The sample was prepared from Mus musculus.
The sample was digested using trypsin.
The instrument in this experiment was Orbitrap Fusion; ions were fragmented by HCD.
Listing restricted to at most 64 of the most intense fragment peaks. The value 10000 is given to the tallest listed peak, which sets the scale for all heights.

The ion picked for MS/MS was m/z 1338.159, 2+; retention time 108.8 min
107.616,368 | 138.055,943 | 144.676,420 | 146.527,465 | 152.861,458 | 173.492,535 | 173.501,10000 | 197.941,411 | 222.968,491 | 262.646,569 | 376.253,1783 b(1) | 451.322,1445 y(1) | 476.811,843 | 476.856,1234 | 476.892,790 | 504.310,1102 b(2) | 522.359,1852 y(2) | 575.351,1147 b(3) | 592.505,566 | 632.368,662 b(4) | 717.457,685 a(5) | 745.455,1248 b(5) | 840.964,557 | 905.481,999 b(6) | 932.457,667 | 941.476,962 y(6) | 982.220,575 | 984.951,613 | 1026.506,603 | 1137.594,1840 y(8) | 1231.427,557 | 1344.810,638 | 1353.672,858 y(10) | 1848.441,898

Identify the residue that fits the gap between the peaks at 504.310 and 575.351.
The peaks are 71.041 apart, matching alanine (A) with residue mass 71.037.

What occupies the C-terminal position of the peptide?
The residue is lysine (K).

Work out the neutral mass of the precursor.
(m/z − 1.00728) × 2 = 2674.303 Da.

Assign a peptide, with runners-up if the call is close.
(+304.21)-AQAGLC(+57.02)VC(+57.02)ASSEPVC(+57.02)GSDAK(+304.21)
Confidence in the match: 99%
Alternative assignments: none

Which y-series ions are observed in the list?
y1, y2, y6, y8 and y10.

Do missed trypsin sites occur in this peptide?
It has none.

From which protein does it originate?
Serine protease HTRA1 (Htra1, Q9R118), residues 105 to 124.

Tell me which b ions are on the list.
b1, b2, b3, b4, b5 and b6.